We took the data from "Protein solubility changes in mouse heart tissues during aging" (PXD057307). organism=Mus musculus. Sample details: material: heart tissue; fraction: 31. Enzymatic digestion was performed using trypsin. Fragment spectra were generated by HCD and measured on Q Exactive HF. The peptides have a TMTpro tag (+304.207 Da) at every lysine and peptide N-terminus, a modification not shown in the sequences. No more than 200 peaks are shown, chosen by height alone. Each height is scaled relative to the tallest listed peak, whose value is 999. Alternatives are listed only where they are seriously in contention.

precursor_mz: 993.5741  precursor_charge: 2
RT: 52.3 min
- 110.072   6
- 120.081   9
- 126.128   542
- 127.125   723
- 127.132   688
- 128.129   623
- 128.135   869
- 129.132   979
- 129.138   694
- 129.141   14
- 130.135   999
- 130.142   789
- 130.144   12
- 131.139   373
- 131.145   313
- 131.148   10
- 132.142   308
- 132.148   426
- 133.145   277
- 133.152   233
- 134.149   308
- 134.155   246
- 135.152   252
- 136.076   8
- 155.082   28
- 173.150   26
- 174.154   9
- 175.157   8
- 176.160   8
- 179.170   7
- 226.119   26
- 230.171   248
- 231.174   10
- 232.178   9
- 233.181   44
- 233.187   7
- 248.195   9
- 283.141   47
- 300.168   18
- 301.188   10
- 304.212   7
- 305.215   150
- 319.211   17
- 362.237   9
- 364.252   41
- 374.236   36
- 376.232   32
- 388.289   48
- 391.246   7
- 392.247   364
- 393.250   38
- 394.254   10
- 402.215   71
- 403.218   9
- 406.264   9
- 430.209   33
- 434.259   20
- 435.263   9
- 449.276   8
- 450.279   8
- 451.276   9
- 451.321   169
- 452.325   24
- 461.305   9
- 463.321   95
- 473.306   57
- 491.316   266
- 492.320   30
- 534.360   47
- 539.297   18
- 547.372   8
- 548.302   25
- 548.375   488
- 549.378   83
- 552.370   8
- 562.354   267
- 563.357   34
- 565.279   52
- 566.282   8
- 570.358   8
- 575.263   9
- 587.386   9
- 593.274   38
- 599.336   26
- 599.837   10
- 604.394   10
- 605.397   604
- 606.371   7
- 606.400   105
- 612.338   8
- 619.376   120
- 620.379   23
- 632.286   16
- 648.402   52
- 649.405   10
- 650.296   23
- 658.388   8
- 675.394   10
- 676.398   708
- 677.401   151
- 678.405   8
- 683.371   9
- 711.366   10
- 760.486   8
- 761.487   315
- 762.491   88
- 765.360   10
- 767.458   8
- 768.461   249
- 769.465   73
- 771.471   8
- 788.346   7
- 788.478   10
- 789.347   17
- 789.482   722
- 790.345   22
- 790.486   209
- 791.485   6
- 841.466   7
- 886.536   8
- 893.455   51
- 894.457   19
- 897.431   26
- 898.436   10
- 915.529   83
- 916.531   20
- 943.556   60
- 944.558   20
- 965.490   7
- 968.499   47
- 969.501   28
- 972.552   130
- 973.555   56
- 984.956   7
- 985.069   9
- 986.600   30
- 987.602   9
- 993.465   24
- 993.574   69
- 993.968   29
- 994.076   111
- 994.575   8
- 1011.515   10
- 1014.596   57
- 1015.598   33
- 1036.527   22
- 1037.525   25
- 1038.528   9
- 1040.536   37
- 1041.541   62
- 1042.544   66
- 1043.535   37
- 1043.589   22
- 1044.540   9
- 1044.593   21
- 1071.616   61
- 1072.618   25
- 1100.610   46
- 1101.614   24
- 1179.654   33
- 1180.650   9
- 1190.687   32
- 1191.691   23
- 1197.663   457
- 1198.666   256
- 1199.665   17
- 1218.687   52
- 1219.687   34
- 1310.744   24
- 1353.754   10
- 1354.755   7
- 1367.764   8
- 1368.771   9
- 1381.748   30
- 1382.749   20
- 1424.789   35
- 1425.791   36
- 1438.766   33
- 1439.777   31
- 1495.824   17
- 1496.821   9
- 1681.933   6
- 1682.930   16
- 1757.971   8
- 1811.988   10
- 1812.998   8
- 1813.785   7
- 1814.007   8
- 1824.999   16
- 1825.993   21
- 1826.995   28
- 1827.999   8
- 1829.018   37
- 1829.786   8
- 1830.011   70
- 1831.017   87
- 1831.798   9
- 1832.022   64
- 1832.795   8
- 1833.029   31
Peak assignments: 451.32 [y1 +K], 548.38 [y2 +P], 605.40 [y3 +G], 768.46 [y4 +Y], 915.53 [y5 +F], 972.55 [y6 +G], 1043.59 [y7 +A], 1100.61 [y8 +G], 1197.66 [y9 +P], 599.34 [y9^2], 1310.74 [y10 +L], 1367.76 [y11 +G], 1424.79 [y12 +G], 1495.82 [y13 +A], 392.25 [b1 +S], 491.32 [b2 +V], 562.35 [b3 +A], 619.38 [b4 +G], 676.40 [b5 +G], 789.48 [b6 +L], 886.54 [b7 +P], 943.56 [b8 +G], 1014.60 [b9 +A], 1071.62 [b10 +G], 1218.69 [b11 +F], 1381.75 [b12 +Y], 1438.77 [b13 +G], 587.39 [y3-H2O], 473.31 [b2-H2O], 658.39 [b5-H2O], 771.47 [b6-H2O], 364.25 [a1], 463.32 [a2], 534.36 [a3], 648.40 [a5], 761.49 [a6], 986.60 [a9], 1190.69 [a11], 1353.75 [a12], 993.57 [precursor^2], 155.08 [PG internal], 226.12 [PGA internal], 283.14 [PGAG internal], 430.21 [PGAGF internal], 593.27 [PGAGFY internal], 120.08 [immonium F], 136.08 [immonium Y], 305.22 [tag ion], 126.13 [reporter ion], 127.13 [reporter ion], 127.13 [reporter ion], 128.13 [reporter ion], 128.14 [reporter ion], 129.13 [reporter ion], 129.14 [reporter ion], 129.14 [reporter ion], 130.14 [reporter ion], 130.14 [reporter ion], 130.14 [reporter ion], 131.14 [reporter ion], 131.15 [reporter ion], 131.15 [reporter ion], 132.14 [reporter ion], 132.15 [reporter ion], 133.15 [reporter ion], 133.15 [reporter ion], 134.15 [reporter ion], 134.16 [reporter ion], 135.15 [reporter ion], 393.25 [b1 M+1], 394.25 [b1 M+2], 452.33 [y1 M+1], 492.32 [b2 M+1], 549.38 [y2 M+1], 563.36 [b3 M+1], 599.84 [y9^2 M+1], 606.40 [y3 M+1], 620.38 [b4 M+1], 649.41 [a5 M+1], 677.40 [b5 M+1], 678.41 [b5 M+2], 762.49 [a6 M+1], 769.47 [y4 M+1], 790.49 [b6 M+1], 791.49 [b6 M+2], 916.53 [y5 M+1], 944.56 [b8 M+1], 973.56 [y6 M+1], 987.60 [a9 M+1], 994.08 [precursor^2 M+1], 994.58 [precursor^2 M+2], 1015.60 [b9 M+1], 1044.59 [y7 M+1], 1072.62 [b10 M+1], 1101.61 [y8 M+1], 1191.69 [a11 M+1], 1198.67 [y9 M+1], 1199.67 [y9 M+2], 1219.69 [b11 M+1], 1354.76 [a12 M+1], 1368.77 [y11 M+1], 1382.75 [b12 M+1], 1425.79 [y12 M+1], 1439.78 [b13 M+1], 1496.82 [y13 M+1]
Likeliest peptide: SVAGGLPGAGFYGPK
Assignment confidence: confident
PTMs: only the fixed ones | Molecular formula: C80[13C]14H146N18[15N]4O24 | Calculated mass: 1985.1231 Da | Intensity explained: 89% | Source protein: Ryanodine receptor 2 (Ryr2, E9Q401) | Protein's organism: Mus musculus